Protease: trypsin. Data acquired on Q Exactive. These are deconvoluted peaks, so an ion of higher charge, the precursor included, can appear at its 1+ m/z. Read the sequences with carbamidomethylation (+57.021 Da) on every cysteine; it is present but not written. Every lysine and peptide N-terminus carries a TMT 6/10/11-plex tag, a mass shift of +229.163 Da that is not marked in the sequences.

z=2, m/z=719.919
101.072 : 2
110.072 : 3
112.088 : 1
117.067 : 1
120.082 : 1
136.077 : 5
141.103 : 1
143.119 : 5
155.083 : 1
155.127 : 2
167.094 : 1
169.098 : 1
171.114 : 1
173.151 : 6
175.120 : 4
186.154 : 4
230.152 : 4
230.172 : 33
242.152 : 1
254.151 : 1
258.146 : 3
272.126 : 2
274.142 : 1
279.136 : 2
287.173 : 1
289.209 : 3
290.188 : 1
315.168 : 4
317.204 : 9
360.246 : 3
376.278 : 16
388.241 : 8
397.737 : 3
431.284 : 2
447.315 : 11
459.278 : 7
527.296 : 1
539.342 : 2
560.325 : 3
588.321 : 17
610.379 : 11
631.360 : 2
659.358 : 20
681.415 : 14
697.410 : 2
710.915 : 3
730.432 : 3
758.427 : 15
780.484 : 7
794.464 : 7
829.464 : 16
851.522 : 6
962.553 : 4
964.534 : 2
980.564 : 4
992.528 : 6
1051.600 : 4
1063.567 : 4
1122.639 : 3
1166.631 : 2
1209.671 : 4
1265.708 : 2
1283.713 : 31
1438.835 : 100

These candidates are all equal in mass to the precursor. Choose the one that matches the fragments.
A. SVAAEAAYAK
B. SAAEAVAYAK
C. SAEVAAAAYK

Answer: B

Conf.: 0.99
Peaks accounted for: 1438.835 precursor+; 230.172 whole tag; 659.358 b5+; 588.321 b4+; 376.278 y1+; 829.464 b7+; 758.427 b6+; 681.415 y4+; 610.379 y3+; 447.315 y2+; 317.204 b1+; 388.241 b2+; 459.278 b3+; 780.484 y5+; 851.522 y6+; 992.528 b8+; 143.119 int. AV-CO; 136.077 imm Y; 962.553 y7-H2O+; 1063.567 b9+; 1051.600 y8+; 980.564 y7+; 560.325 a4+; 360.246 a2+; 289.209 a1+; 1122.639 y9+; 730.432 a6+; 710.915 precursor-H2O++; 431.284 a3+; 964.534 a8+; 272.126 int. AAE; 631.360 a5+; 242.152 int. AVA; 171.114 int. AV